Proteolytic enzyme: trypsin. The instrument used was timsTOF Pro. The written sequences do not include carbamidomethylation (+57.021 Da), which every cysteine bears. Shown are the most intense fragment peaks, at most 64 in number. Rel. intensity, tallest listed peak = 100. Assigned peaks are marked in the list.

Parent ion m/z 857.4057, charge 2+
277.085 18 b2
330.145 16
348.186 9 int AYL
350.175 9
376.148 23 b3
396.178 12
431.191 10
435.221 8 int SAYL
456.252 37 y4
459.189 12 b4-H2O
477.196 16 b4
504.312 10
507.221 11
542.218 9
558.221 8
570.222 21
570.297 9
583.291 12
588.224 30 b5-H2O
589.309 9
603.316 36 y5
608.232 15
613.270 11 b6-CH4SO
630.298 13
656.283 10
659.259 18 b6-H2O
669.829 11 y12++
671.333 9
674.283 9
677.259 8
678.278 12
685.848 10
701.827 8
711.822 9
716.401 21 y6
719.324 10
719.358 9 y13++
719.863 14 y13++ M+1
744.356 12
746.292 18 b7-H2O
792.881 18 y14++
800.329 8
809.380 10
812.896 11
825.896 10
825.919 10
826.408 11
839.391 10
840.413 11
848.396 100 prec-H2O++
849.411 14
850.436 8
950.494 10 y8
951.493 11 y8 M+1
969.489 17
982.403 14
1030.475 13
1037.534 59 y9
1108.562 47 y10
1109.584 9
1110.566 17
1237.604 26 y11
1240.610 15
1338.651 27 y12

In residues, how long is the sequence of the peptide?
15 residues long.

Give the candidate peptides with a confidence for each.
EM[+15.9949]VTEASAYLFHATK, firm

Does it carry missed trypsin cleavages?
There are none.

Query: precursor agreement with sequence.
Since the calculated m/z is 857.4113, the error works out to -6.5 ppm.